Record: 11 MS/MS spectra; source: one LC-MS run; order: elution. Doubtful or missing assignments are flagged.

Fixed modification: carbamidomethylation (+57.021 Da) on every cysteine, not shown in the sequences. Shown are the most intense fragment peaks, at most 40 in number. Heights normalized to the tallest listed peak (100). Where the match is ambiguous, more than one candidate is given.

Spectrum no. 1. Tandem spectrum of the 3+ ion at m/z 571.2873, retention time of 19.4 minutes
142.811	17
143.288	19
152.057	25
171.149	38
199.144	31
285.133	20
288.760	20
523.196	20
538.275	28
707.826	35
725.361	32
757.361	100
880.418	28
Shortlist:
1. VVVIHHM(+15.99)PGYDEATK (50%)
Peaks accounted for: 880.418 is y8 | 707.826 is y12²⁺ | 757.361 is y13²⁺ | 199.144 is b2 | 725.361 is y13-CH4SO²⁺ | 171.149 is a2

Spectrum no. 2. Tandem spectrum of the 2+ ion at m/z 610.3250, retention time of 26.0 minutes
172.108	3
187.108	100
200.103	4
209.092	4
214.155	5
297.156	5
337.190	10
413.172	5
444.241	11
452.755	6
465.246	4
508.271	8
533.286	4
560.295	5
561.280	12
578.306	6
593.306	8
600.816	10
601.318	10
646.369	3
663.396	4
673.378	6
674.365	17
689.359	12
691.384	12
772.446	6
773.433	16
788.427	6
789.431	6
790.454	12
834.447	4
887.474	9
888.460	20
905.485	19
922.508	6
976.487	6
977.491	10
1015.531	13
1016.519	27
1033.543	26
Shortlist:
1. QALQHLVDQPA (99%)
Calculated monoisotopic mass: 1218.6357 Da
Error: -0.2 ppm
Residues the ladder does not order: Q1-A2, L3-H5, P10-A11
Peaks accounted for: 187.108 is y2 | 200.103 is b2 | 578.306 is b5 | 691.384 is b6 | 790.454 is b7 | 905.485 is b8 | 1033.543 is b9 | 297.156 is y3-H2O | 560.295 is b5-H2O | 561.280 is b5-NH3 | 673.378 is b6-H2O | 674.365 is b6-NH3 | 337.190 is b6-H2O²⁺ | 772.446 is b7-H2O | 773.433 is b7-NH3 | 887.474 is b8-H2O | 888.460 is b8-NH3 | 444.241 is b8-H2O²⁺ | 1015.531 is b9-H2O | 1016.519 is b9-NH3 | 508.271 is b9-H2O²⁺ | 172.108 is a2 | 663.396 is a6 | 601.318 is parent-H2O²⁺ | 465.246 is internal-HLVD

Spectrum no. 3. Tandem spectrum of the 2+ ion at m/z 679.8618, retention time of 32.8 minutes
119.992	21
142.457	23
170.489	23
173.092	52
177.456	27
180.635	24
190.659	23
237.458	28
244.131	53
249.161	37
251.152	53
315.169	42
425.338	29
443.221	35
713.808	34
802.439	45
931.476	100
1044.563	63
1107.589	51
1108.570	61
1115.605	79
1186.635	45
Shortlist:
1. TAAALEQ(+0.98)LDQVAK (55%)
2. TAAALEQLDQ(+0.98)VAK (30%)
The fragments leave the site open.
Peaks accounted for, taking the likeliest candidate: 802.439 is y7 | 931.476 is y8 | 1044.563 is y9 | 1115.605 is y10 | 1186.635 is y11 | 173.092 is b2 | 244.131 is b3 | 315.169 is b4

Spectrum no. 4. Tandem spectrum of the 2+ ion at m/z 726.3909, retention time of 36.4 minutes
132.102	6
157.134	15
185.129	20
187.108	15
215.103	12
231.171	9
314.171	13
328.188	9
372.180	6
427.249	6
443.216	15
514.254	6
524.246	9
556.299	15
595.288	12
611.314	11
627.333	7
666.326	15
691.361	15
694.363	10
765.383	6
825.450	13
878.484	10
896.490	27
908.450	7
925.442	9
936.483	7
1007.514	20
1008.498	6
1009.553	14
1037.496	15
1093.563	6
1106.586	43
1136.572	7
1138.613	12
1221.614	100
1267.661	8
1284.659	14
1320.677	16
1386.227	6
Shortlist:
1. ALEELAATHAVDVL (99%)
Calculated monoisotopic mass: 1450.7668 Da
Error: +0.3 ppm
Residues the ladder does not order: A1-L2, A7-H9
Peaks accounted for: 132.102 is y1 | 231.171 is y2 | 825.450 is y8 | 896.490 is y9 | 1009.553 is y10 | 1138.613 is y11 | 1267.661 is y12 | 185.129 is b2 | 314.171 is b3 | 443.216 is b4 | 556.299 is b5 | 627.333 is b6 | 936.483 is b9 | 1007.514 is b10 | 1106.586 is b11 | 1221.614 is b12 | 611.314 is b12²⁺ | 1320.677 is b13 | 328.188 is y3-H2O | 427.249 is y4-H2O | 878.484 is y9-H2O | 157.134 is a2 | 187.108 is internal-VD-CO | 215.103 is internal-VD | 372.180 is internal-LEE

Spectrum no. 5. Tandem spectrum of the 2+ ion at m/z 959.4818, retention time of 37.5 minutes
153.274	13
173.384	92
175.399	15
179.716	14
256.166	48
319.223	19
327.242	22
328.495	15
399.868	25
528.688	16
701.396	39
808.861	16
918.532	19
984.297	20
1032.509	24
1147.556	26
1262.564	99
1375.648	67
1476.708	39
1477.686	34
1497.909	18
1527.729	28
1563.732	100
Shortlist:
1. AAIVSTIDDEW(+15.99)GNELIR (75%)
Peaks accounted for: 701.396 is y6 | 1032.509 is y8 | 1147.556 is y9 | 1262.564 is y10 | 1375.648 is y11 | 1476.708 is y12 | 1563.732 is y13 | 256.166 is b3

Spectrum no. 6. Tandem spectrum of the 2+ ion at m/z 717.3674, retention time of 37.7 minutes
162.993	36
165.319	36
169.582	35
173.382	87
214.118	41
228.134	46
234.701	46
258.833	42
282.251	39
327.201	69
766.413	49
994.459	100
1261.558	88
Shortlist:
1. INVLAFEEEVDR (60%)
Peaks accounted for: 994.459 is y8 | 228.134 is b2 | 327.201 is b3

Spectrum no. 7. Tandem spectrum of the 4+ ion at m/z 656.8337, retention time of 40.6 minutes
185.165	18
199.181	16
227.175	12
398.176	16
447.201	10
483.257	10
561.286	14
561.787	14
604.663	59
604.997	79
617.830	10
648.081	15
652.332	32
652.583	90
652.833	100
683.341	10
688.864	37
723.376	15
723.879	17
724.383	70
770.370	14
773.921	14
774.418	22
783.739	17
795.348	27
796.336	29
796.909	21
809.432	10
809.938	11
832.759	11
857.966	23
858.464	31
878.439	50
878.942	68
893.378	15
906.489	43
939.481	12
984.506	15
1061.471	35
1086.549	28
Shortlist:
1. QFN(+0.98)GVHEPPAVAAALHTLSHWNAR (75%)
2. Q(+0.98)FNGVHEPPAVAAALHTLSHWNAR (5%)
The fragments leave the site open.
Peaks accounted for, taking the likeliest candidate: 683.341 is y5 | 770.370 is y6 | 984.506 is y8 | 561.286 is y9²⁺ | 617.830 is y10²⁺ | 688.864 is y12²⁺ | 724.383 is y13²⁺ | 483.257 is y13³⁺ | 773.921 is y14²⁺ | 809.432 is y15²⁺ | 857.966 is y16²⁺ | 906.489 is y17²⁺ | 604.663 is y17³⁺ | 783.739 is y22³⁺ | 832.759 is y23³⁺ | 795.348 is b7-H2O | 796.336 is b7-NH3 | 398.176 is b7-H2O²⁺ | 893.378 is b8-NH3 | 447.201 is b8-NH3²⁺ | 1061.471 is b10-NH3 | 652.332 is parent-H2O⁴⁺ | 652.583 is parent-NH3⁴⁺ | 561.787 is y9²⁺ iso1 | 604.997 is y17³⁺ iso1 | 652.833 is parent-NH3⁴⁺ iso1 | 774.418 is y14²⁺ iso1 | 809.938 is y15²⁺ iso1 | 858.464 is y16²⁺ iso1

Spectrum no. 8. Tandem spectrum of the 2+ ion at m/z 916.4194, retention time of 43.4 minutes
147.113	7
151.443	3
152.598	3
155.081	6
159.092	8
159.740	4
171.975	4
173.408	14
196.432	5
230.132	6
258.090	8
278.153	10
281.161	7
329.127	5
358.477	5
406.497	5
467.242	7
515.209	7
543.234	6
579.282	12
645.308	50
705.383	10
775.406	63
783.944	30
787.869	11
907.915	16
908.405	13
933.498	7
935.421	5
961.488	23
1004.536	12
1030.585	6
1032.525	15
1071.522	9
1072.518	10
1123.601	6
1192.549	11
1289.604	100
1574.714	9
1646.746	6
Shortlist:
1. WAGPMPCAWPVTAEMK (99%)
Calculated monoisotopic mass: 1830.8256 Da
Error: -0.7 ppm
Residues the ladder does not order: W1-A2, G3-M5, P10-V11, T12-E14
Peaks accounted for: 147.113 is y1 | 278.153 is y2 | 579.282 is y5 | 775.406 is y7 | 961.488 is y8 | 1032.525 is y9 | 1192.549 is y10 | 1289.604 is y11 | 645.308 is y11²⁺ | 1574.714 is y14 | 787.869 is y14²⁺ | 543.234 is b5 | 230.132 is a2 | 907.915 is parent-NH3²⁺ | 155.081 is internal-GP | 258.090 is internal-PC | 329.127 is internal-PCA | 515.209 is internal-PCAW | 159.092 is imm. W

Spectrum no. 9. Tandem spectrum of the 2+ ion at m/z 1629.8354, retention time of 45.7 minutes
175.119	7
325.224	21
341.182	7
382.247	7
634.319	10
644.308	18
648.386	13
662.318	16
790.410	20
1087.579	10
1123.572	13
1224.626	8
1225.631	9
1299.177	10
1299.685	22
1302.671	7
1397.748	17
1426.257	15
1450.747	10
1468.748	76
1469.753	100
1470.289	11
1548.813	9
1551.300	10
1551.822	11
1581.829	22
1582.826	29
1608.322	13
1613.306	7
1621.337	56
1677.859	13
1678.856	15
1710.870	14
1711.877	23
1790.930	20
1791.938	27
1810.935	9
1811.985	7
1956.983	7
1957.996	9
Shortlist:
1. ASYSGPVKPSLSQFVELPFTSTSAEFNVLR (90%)
Calculated monoisotopic mass: 3257.6608 Da
Error: -1.4 ppm
Residues the ladder does not order: A1-V7, P9-L11, S12-Q13, F14-V15, P18-F19, S21-E25, F26-L29
Peaks accounted for: 175.119 is y1 | 648.386 is y5 | 1123.572 is y10 | 1224.626 is y11 | 1468.748 is y13 | 1581.829 is y14 | 1710.870 is y15 | 1956.983 is y17 | 1299.177 is y23²⁺ | 662.318 is b7 | 790.410 is b8 | 1087.579 is b11 | 1302.671 is b13 | 1548.813 is b15 | 1677.859 is b16 | 1790.930 is b17 | 1450.747 is y13-H2O | 1791.938 is y16-H2O | 644.308 is b7-H2O | 634.319 is a7 | 1621.337 is parent-NH3²⁺ | 325.224 is internal-PVK | 341.182 is internal-SGPV | 382.247 is internal-GPVK | 1225.631 is y11 iso1 | 1299.685 is y23²⁺ iso1 | 1469.753 is y13 iso1 | 1582.826 is y14 iso1 | 1678.856 is b16 iso1 | 1711.877 is y15 iso1 | 1957.996 is y17 iso1

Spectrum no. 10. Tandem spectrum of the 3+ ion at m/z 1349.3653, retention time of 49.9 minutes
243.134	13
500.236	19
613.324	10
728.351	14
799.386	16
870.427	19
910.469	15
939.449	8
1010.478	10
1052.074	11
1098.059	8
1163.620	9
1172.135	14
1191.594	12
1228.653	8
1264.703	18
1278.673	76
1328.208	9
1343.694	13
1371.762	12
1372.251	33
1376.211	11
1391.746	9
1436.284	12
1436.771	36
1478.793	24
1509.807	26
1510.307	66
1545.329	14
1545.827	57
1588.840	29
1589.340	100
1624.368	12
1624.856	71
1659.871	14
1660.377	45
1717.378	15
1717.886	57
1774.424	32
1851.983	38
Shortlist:
1. LEAGQ(+0.98)LDAASAFESQAIQLHLPYISLPASINFGSSSLAK (85%)
Calculated monoisotopic mass: 4045.0684 Da
Error: +1.4 ppm
Residues the ladder does not order: L1-E2, A3-Q5, Q15-I17, Q18-L21, P22-I24, P27-I30, N31-K39
Peaks accounted for: 910.469 is y9 | 1278.673 is y13 | 1391.746 is y14 | 1478.793 is y15 | 1851.983 is y18 | 1172.135 is y22²⁺ | 1328.208 is y25²⁺ | 1371.762 is y26²⁺ | 1436.284 is y27²⁺ | 1509.807 is y28²⁺ | 1545.329 is y29²⁺ | 1588.840 is y30²⁺ | 1624.368 is y31²⁺ | 1659.871 is y32²⁺ | 1717.378 is y33²⁺ | 243.134 is b2 | 500.236 is b5 | 613.324 is b6 | 728.351 is b7 | 799.386 is b8 | 870.427 is b9 | 1098.059 is b21²⁺ | 1163.620 is y12-H2O | 939.449 is b10-H2O | 1010.478 is b11-H2O | 1376.211 is b26-NH3²⁺ | 1343.694 is parent-NH3³⁺ | 1510.307 is y28²⁺ iso1 | 1589.340 is y30²⁺ iso1 | 1660.377 is y32²⁺ iso1 | 1717.886 is y33²⁺ iso1

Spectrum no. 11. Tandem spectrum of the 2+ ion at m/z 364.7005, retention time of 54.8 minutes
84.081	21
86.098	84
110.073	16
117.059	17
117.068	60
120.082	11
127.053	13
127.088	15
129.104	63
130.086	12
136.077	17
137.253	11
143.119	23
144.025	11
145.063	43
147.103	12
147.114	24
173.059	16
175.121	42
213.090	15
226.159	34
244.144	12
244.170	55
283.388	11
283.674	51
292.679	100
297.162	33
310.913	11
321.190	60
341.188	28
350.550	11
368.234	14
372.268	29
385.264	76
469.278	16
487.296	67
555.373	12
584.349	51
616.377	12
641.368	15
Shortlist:
1. SGPDKPK (99%)
Calculated monoisotopic mass: 727.3865 Da
Error: -0.0 ppm
Residues the ladder does not order: none
Peaks accounted for: 147.114 is y1 | 244.170 is y2 | 372.268 is y3 | 487.296 is y4 | 584.349 is y5 | 292.679 is y5²⁺ | 641.368 is y6 | 321.190 is y6²⁺ | 145.063 is b2 | 129.104 is y1-H2O | 130.086 is y1-NH3 | 226.159 is y2-H2O | 469.278 is y4-H2O | 283.674 is y5-H2O²⁺ | 127.053 is b2-H2O | 117.068 is a2 | 213.090 is internal-PD | 341.188 is internal-PDK | 84.081 is imm. K-NH3

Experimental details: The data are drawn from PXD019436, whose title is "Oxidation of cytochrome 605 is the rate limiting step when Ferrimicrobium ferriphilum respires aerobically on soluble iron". Sampled organism(s): Ferrimicrobium acidiphilum DSM 19497. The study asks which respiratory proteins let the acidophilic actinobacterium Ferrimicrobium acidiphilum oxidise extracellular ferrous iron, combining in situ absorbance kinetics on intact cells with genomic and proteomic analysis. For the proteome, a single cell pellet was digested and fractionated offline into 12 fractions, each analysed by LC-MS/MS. Digestion: trypsin. Mass spectrometer Orbitrap Fusion, fragmentation HCD.